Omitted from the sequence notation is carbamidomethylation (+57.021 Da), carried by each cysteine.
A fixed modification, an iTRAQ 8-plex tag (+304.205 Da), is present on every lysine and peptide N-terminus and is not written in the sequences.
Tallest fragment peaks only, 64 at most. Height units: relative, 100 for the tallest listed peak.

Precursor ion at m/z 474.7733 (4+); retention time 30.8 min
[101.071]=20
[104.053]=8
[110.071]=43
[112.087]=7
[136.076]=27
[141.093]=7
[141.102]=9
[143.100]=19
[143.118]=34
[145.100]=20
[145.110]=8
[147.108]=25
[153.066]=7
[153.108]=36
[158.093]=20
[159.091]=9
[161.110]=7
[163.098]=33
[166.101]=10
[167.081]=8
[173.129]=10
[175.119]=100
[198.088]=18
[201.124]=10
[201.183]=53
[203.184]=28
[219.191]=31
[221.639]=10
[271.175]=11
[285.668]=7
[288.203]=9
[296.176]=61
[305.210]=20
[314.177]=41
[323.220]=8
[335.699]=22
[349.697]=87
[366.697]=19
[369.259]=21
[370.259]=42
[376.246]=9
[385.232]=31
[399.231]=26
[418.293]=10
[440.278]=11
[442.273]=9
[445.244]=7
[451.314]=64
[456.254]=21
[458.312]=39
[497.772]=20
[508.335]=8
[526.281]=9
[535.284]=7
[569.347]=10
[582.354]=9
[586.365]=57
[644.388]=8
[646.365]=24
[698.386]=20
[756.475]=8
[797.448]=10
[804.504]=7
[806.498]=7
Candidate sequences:
1. HAGGAVNTGAGIQGLIR, 99%
PTMs: only the fixed ones; Monoisotopic mass: 1895.0644 Da; Precursor mass error: -0.2 ppm; Matched intensity: 44%; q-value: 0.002; Protein match: 2-oxoglutarate dehydrogenase, mitochondrial (PCOR1329_LOCUS32850, A0ABN9SUZ5); Location: 104-120; Observed mass: 1895.064 Da
What each peak is: 101.071 immonium Q; 110.071 immonium H; 112.087 immonium R-NH3; 158.093 y1-NH3; 175.119 y1; 221.639 b1(2+); 271.175 y2-NH3; 285.668 b3(2+); 288.203 y2; 305.210 cleaved tag; 314.177 b4(2+); 349.697 b5(2+); 399.231 b6(2+); 442.273 b1; 456.254 b7(2+); 458.312 y4; 497.772 b8-H2O(2+); 526.281 b9-H2O(2+); 535.284 b9(2+); 569.347 y5-NH3; 586.365 y5; 698.386 b5; 756.475 y7; 797.448 b6

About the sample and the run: Sampled organism(s): Prorocentrum donghaiense. Recorded for this sample: material: cells; medium: K medium in filtered seawater (30 psu); itraq mix: 19, 22, 25 and 28 °C, two biological replicates each. Peptides were generated by digestion with trypsin. Spectra were acquired by HCD fragmentation; the instrument was Q Exactive.